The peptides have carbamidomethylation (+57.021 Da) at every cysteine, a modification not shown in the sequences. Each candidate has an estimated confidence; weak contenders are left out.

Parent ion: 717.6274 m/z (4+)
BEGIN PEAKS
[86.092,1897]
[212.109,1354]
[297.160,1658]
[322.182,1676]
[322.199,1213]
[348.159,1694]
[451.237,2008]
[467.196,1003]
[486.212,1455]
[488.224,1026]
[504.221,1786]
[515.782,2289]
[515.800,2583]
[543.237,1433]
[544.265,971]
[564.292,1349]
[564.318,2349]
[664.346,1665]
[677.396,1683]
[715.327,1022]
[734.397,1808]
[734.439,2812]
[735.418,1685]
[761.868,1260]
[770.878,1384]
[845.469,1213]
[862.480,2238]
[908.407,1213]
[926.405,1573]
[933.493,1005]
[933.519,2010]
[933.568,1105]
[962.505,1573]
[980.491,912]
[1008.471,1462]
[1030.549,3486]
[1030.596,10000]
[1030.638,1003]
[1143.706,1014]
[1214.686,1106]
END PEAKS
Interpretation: GGGGFGAGPGPGGLQSGQTIALPAQGLIEFR - 0.90
Modified residues: none
Elemental formula: C127H199N37O39
Calculated mass: 2866.4726 Da
Mass error: +2.8 ppm
Backbone bonds with an ion: 11 of 30
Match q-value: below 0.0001
Order taken from the database: G1-A7, G8-G10, P11-G13, L14-I20, A21-L22, Q25-G26, F30-R31
Peak identities: 322.182 [y2] | 451.237 [y3] | 564.318 [y4] | 677.396 [y5] | 862.480 [y7] | 933.519 [y8] | 1030.549 [y9] | 515.782 [y9++] | 1214.686 [y11] | 504.221 [b7] | 715.327 [b10] | 926.405 [b13] | 486.212 [b7-H2O] | 543.237 [b8-H2O] | 908.407 [b13-H2O]

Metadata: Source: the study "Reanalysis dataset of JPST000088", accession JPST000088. The sample analysed here came from Homo sapiens. Raw data were re-searched with three search engines and a combined score under target-decoy FDR control. Runs are repeated analyses of the same fibroblast line, with no experimental groups. The sample was digested using trypsin. Source instrument: TripleTOF 5600.